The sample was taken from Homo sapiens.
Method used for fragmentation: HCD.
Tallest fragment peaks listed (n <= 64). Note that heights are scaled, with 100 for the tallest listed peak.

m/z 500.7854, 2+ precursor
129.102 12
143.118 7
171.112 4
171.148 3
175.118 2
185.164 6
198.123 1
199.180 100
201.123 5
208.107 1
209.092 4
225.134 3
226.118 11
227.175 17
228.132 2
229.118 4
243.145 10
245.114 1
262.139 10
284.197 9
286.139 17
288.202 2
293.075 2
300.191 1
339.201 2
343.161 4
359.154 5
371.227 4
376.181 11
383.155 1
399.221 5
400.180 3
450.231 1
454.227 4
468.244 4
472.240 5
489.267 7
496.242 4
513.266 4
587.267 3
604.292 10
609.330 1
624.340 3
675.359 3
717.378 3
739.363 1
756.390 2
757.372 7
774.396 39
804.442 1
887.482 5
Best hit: IIGIDLNKD
P(correct): 0.99
Formula: C44H77N11O15
Calculated monoisotopic mass: 999.5601 Da
Precursor error: -3.8 ppm
Intensity explained: 77%
Bonds covered: 7 of 8
Species: Homo sapiens
Precursor neutral mass: 999.556 Da
Order taken from the database: K8-D9
Annotated peaks: 262.14 [y2] | 376.18 [y3] | 489.27 [y4] | 604.29 [y5] | 717.38 [y6] | 774.40 [y7] | 887.48 [y8] | 227.18 [b2] | 284.20 [b3] | 245.11 [y2-NH3] | 359.15 [y3-NH3] | 472.24 [y4-NH3] | 587.27 [y5-NH3] | 756.39 [y7-H2O] | 757.37 [y7-NH3] | 199.18 [a2] | 143.12 [IG-CO internal] | 171.11 [IG internal] | 201.12 [ID-CO internal] | 228.13 [LN internal] | 229.12 [ID internal] | 243.15 [NK internal] | 286.14 [GID internal] | 343.16 [DLN internal] | 399.22 [IGID internal]